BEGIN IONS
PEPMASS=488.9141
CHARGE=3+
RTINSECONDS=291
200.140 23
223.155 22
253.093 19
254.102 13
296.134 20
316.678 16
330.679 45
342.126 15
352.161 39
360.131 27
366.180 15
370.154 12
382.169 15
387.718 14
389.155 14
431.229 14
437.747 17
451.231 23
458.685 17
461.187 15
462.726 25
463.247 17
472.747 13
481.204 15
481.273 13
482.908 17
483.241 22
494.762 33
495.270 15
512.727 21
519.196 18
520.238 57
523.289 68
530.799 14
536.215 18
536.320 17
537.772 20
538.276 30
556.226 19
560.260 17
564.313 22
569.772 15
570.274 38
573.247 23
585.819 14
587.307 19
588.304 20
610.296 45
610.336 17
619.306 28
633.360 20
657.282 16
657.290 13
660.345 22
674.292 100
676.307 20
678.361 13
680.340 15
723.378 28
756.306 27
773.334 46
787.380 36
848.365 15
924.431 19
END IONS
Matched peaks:
  200.140 a2
  253.093 int(DH)
  296.134 y3-CH4SO
  330.679 b6-H2O^2+
  342.126 y3-H2O
  352.161 int(VDH)
  360.131 y3
  366.180 int(DHI)
  437.747 b8-H2O^2+
  451.231 int(VVDH)
  462.726 y8^2+
  482.908 p-H2O^3+
  483.241 p-NH3^3+
  494.762 b9-H2O^2+
  520.238 y9^2+
  523.289 b5-H2O
  537.772 y10-CH4SO^2+
  556.226 y5-NH3
  569.772 y10^2+
  573.247 y5
  587.307 y11-CH4SO^2+
  610.296 y11-H2O^2+
  619.306 y11^2+
  660.345 b6-H2O
  674.292 y6
  678.361 b6
  723.378 y7-CH4SO
  787.380 y7
Putative peptide: QVVVDHITNVM[Oxidation]GH
Confidence in the match: high
Mods: oxidation on M11 | Chemical formula: C62H101N19O20S | Monoisotopic mass: 1463.7191 Da | Error: +0.9 ppm | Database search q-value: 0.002 | From protein: Beta-xylanase (CHGG_03680, Q2H7X4) | Position in protein: 89-101 | Protein's organism: Chaetomium globosum | Observed mass: 1463.720 Da | Order not shown by the fragments: Q1-V2, N9-V10, M11-H13

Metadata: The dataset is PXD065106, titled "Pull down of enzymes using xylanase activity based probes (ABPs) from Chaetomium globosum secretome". Organism of origin: Chaetomium globosum. Experimental condition: material: secretome; medium: Mandels medium with 10 g/L arabinoxylan; extract: streptavidin bead pull-down, tryptic digest. Digestion protease: trypsin. Source instrument: timsTOF HT.